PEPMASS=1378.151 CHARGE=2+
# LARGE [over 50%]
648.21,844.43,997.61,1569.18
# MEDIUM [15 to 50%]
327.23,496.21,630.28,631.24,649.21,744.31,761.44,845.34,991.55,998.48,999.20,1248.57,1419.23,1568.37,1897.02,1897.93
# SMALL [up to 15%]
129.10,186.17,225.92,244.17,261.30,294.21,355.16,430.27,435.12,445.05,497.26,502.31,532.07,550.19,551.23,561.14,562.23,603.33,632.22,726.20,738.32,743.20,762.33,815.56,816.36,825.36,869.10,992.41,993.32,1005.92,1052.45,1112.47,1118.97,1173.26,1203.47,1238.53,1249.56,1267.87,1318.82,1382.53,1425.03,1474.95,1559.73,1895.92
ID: SSEMNVLVPTSGGDFNEFPVPEQFK (probable, 90%)
Modified residues: none | Elemental formula: C123H183N29O41S | Monoisotopic mass: 2754.2847 Da | Backbone bonds with an ion: 7 of 24 | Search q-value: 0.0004 | Order taken from the database: S1-M4, N5-L7, P9-E17, P19-P21, E22-Q23, F24-K25
Marked peaks: 129.10 is y1-H2O, 294.21 is y2, 435.12 is b4, 532.07 is b5-NH3, 551.23 is y4, 630.28 is b6-H2O, 631.24 is b6-NH3, 632.22 is b6-NH3 iso1, 648.21 is b6 or y5, 743.20 is b7-H2O, 744.31 is b7-NH3, 761.44 is b7, 762.33 is b7 iso1, 844.43 is y7, 845.34 is y7 iso1, 991.55 is y8, 992.41 is y8 iso1, 1895.92 is y17

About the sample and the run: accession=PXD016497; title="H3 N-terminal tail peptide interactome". Sample: Xenopus laevis. Proteins were cut into peptides with trypsin. The instrument was Orbitrap Fusion, and the fragmentation method was HCD. The fragment scans are low resolution (about ±0.5 m/z).